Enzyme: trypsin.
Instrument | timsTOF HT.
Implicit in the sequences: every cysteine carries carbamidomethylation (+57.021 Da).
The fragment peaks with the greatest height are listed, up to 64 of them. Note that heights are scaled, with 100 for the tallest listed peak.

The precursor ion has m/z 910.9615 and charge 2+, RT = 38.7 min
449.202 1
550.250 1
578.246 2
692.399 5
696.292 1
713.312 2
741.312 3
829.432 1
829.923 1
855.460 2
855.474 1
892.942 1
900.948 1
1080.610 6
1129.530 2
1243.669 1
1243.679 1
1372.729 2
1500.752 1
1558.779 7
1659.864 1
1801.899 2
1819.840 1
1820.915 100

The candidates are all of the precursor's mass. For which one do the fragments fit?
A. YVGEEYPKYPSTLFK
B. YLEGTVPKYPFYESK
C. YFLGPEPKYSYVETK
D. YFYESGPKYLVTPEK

Answer: A
Matched b and y ions by option: 11 for A, 1 for B, 1 for C and 1 for D.

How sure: very strong, 99%
Explained peaks: b4 at 449.202 | a5 at 550.250 | b5 at 578.246 | y6 at 692.399 | a6 at 713.312 | b6 at 741.312 | y14 2+ at 829.432 | y7 at 855.460 | y9 at 1080.610 | b9 at 1129.530 | y10 at 1243.669 | y11 at 1372.729 | y13 at 1558.779 | p at 1820.915